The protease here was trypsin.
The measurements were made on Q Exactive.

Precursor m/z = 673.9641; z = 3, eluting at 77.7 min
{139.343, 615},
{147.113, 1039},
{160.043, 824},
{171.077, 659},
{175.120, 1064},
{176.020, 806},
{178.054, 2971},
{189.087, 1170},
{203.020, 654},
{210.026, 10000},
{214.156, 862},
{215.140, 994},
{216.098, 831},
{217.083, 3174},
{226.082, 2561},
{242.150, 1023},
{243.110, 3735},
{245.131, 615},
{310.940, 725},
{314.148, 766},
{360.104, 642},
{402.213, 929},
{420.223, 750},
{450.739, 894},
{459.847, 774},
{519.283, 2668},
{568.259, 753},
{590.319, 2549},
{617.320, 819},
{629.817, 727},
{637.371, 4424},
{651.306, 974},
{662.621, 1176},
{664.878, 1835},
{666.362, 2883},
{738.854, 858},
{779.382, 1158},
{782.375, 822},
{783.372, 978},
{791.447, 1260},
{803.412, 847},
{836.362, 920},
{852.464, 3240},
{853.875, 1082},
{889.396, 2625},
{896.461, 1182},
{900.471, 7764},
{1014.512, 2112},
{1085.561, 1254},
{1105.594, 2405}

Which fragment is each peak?
y1 +R 175.120
y4 +STG 420.223
y6 +FV 666.362
y7 +H 803.412
y7++ 402.213
y8 +P 900.471
y8++ 450.739
y9 +N 1014.512
y10 +A 1085.561
y13++ +EDF 738.854
y15++ +DD 853.875
y16++ +A 889.396
b2 +NQ 243.110
b3 +A 314.148
b2-NH3 226.082
int. DDE 360.104

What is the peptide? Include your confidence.
* NQADDEDFANPHFVSTGR (prob. 99%)

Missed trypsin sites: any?
It has none.

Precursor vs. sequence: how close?
The mass error is -0.7 ppm, as the calculated m/z is 673.9646.